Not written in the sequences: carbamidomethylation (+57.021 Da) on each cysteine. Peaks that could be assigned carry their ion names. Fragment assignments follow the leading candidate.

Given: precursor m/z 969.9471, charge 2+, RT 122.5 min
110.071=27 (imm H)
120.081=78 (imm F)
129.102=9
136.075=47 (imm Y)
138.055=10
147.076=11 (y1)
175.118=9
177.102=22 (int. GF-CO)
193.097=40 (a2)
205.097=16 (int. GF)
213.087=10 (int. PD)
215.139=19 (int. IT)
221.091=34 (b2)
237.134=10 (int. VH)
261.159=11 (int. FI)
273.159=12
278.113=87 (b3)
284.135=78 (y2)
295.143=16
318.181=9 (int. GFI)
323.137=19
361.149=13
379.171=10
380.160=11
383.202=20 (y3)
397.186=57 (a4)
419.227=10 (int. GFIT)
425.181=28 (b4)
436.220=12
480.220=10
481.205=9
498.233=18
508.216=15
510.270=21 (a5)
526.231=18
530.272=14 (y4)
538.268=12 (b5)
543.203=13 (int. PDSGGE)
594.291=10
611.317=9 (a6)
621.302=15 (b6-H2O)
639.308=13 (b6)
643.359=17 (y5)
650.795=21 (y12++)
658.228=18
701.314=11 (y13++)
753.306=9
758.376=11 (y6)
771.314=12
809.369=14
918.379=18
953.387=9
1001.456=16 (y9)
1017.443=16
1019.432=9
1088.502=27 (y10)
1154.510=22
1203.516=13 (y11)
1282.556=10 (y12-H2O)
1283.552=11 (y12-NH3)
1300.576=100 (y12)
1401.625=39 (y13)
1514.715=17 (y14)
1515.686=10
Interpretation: GYGFITPDSGGEDLFVHQ (prob. 99%)
Error: +0.0 ppm
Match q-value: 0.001
Organism: Chlorella vulgaris
Specificity: one end was not made by the enzyme

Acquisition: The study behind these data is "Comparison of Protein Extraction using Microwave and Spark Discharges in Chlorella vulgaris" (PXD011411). Sample origin: Chlorella vulgaris. Sample conditions: material: whole cells; treatment: spark discharge; extract: pellet; time: directly processed. The digesting enzyme was trypsin. Run on Q Exactive, fragmented with HCD.